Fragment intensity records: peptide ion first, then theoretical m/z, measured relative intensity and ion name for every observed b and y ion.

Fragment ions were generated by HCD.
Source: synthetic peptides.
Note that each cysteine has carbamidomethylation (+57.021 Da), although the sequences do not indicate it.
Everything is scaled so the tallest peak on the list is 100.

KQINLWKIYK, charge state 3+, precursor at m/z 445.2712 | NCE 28
147.113 69 y(1)
257.161 7 b(2)
276.181 7 y(4)^2
310.176 72 y(2)
369.221 12 y(5)^2
370.245 17 b(3)
423.260 62 y(3)
425.763 14 y(6)^2
482.784 10 y(7)^2
484.288 30 b(4)
512.819 13 b(8)^2
539.326 28 y(8)^2
551.355 100 y(4)
594.350 56 b(9)^2
597.372 51 b(5)
603.356 51 y(9)^2
737.434 66 y(5)
783.451 26 b(6)
850.519 16 y(6)
911.546 9 b(7)
964.561 29 y(7)

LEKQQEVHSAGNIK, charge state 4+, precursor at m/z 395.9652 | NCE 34
147.113 71 y(1)
243.134 13 b(2)
260.197 21 y(2)
363.698 56 y(7)^2
374.240 3 y(3)
413.233 21 y(8)^2
431.261 31 y(4)
446.909 21 y(12)^3
477.754 7 y(9)^2
478.916 12 b(13)^3
489.923 5 y(13)^3
499.287 4 b(4)
502.298 40 y(5)
540.278 12 b(9)^2
541.783 10 y(10)^2
589.330 100 y(6)
604.307 5 b(11)^2
605.812 8 y(11)^2
661.328 5 b(12)^2
726.389 33 y(7)
825.458 9 y(8)
954.500 9 y(9)

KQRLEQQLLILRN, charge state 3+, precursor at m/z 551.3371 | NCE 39
133.061 31 y(1)
257.161 4 b(2)
289.162 10 y(2)
328.198 13 b(5)^2
392.227 22 b(6)^2
402.246 42 y(3)
413.262 4 b(3)
456.257 24 b(7)^2
512.799 8 b(8)^2
515.330 80 y(4)
569.341 2 b(9)^2
628.414 100 y(5)
655.389 18 b(5)
698.425 8 y(11)^2
741.498 41 y(6)
762.454 25 y(12)^2
783.447 16 b(6)
869.557 11 y(7)
911.506 13 b(7)
997.615 6 y(8)

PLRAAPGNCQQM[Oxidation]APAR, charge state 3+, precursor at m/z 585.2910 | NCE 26
172.108 3 y(3)^2
175.119 15 y(1)
211.144 3 b(2)
246.156 5 y(2)
255.163 5 b(5)^2
281.144 6 y(5)^2
303.690 5 b(6)^2
332.200 4 b(7)^2
343.209 85 y(3)
345.174 12 y(6)^2
389.222 34 b(8)^2
409.203 11 y(7)^2
414.246 65 y(4)
438.282 3 b(4)
469.237 54 b(9)^2
489.218 49 y(8)^2
509.319 100 b(5)
533.267 58 b(10)^2
546.240 9 y(9)^2
561.281 93 y(5)
597.296 50 b(11)^2
623.277 65 y(11)^2
663.394 21 b(7)
670.814 40 b(12)^2
689.340 93 y(6)
706.332 36 b(13)^2
772.364 5 y(14)^2
777.437 58 b(8)
817.398 41 y(7)
937.467 14 b(9)
977.429 9 y(8)
1065.526 11 b(10)

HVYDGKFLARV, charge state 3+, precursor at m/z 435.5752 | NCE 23
118.086 43 y(1)
237.135 29 b(2)
274.187 4 y(2)
303.192 15 y(5)^2
345.224 32 y(3)
350.674 12 b(6)^2
367.240 6 y(6)^2
395.750 100 y(7)^2
424.208 24 b(7)^2
453.264 4 y(8)^2
458.309 58 y(4)
480.751 6 b(8)^2
515.225 69 b(4)
534.795 29 y(9)^2
572.246 23 b(5)
584.330 30 y(10)^2
605.377 95 y(5)
700.341 16 b(6)

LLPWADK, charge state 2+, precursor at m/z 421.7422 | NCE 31
147.113 10 y(1)
227.175 21 b(2)
260.132 1 y(4)^2
262.140 11 y(2)
308.658 76 y(5)^2
333.177 37 y(3)
365.200 1 y(6)^2
519.256 32 y(4)
616.309 100 y(5)
729.393 3 y(6)

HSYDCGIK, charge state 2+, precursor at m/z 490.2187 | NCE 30
147.113 69 y(1)
225.098 60 b(2)
260.197 12 y(2)
317.218 13 y(3)
388.162 8 b(3)
477.249 53 y(4)
503.188 30 b(4)
592.276 16 y(5)
663.219 8 b(5)
720.241 68 b(6)
755.339 38 y(6)
833.325 36 b(7)
842.371 100 y(7)

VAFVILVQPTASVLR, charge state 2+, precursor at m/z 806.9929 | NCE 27
171.113 5 b(2)
175.119 2 y(1)
288.203 2 y(2)
318.181 52 b(3)
372.224 2 y(7)^2
387.271 1 y(3)
417.250 46 b(4)
436.253 1 y(8)^2
474.303 4 y(4)
485.788 1 y(9)^2
530.334 44 b(5)
542.330 1 y(10)^2
598.872 3 y(11)^2
643.418 45 b(6)
646.388 2 y(6)
648.406 1 y(12)^2
721.940 1 y(13)^2
742.486 16 b(7)
743.441 100 y(7)
757.459 3 y(14)^2
870.545 5 b(8)
871.500 85 y(8)
967.598 1 b(9)
970.568 75 y(9)
1083.652 59 y(10)
1196.736 34 y(11)
1295.805 5 y(12)
1442.873 1 y(13)

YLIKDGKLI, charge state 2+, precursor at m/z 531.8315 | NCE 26
132.102 14 y(1)
245.186 42 y(2)
277.155 98 b(2)
337.216 3 y(6)^2
373.281 2 y(3)
390.239 12 b(3)
393.758 34 y(7)^2
409.742 10 b(7)^2
430.302 11 y(4)
450.300 22 y(8)^2
466.284 97 b(8)^2
518.334 4 b(4)
545.329 19 y(5)
633.361 17 b(5)
673.424 56 y(6)
690.382 4 b(6)
786.508 100 y(7)
818.477 55 b(7)
899.592 12 y(8)
931.561 18 b(8)

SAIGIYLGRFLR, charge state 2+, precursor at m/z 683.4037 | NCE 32
159.076 19 b(2)
175.119 100 y(1)
272.160 19 b(3)
288.203 5 y(2)
329.182 58 b(4)
381.243 6 y(6)^2
435.271 15 y(3)
442.266 11 b(5)
462.774 14 y(7)^2
519.316 7 y(8)^2
547.827 21 y(9)^2
604.369 38 y(10)^2
605.329 6 b(6)
639.888 6 y(11)^2
648.394 11 y(5)
718.413 7 b(7)
761.478 11 y(6)
924.541 32 y(7)
931.536 10 b(9)
1037.625 7 y(8)
1078.604 38 b(10)
1094.647 29 y(9)
1191.688 47 b(11)

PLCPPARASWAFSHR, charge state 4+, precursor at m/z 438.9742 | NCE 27
156.593 3 y(2)^2
175.119 23 y(1)
200.109 13 y(3)^2
211.144 30 b(2)
273.643 28 y(4)^2
312.178 20 y(2)
371.175 37 b(3)
399.210 100 y(3)
461.574 45 y(12)^3
468.228 8 b(4)
475.747 21 b(9)^2
514.918 13 y(13)^3
546.278 74 y(4)
568.787 21 b(10)^2
594.805 6 y(10)^2
604.306 38 b(11)^2
617.315 24 y(5)
643.331 60 y(11)^2
691.857 67 y(12)^2
950.488 12 b(9)
1136.567 6 b(10)

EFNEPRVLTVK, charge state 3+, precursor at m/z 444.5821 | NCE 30
147.113 32 y(1)
246.181 9 y(2)
277.118 1 b(2)
347.229 9 y(3)
358.245 4 y(6)^2
391.161 1 b(3)
406.771 100 y(7)^2
460.313 4 y(4)
471.293 18 y(8)^2
528.314 50 y(9)^2
559.381 3 y(5)
601.848 8 y(10)^2
812.535 6 y(7)

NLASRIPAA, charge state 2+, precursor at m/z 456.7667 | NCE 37
161.092 2 y(2)
228.134 12 b(2)
258.145 25 y(3)
271.656 1 b(5)^2
299.171 3 b(3)
371.229 2 y(4)
412.243 1 b(8)^2
527.330 4 y(5)
542.305 11 b(5)
614.362 40 y(6)
655.389 3 b(6)
685.399 100 y(7)
798.483 4 y(8)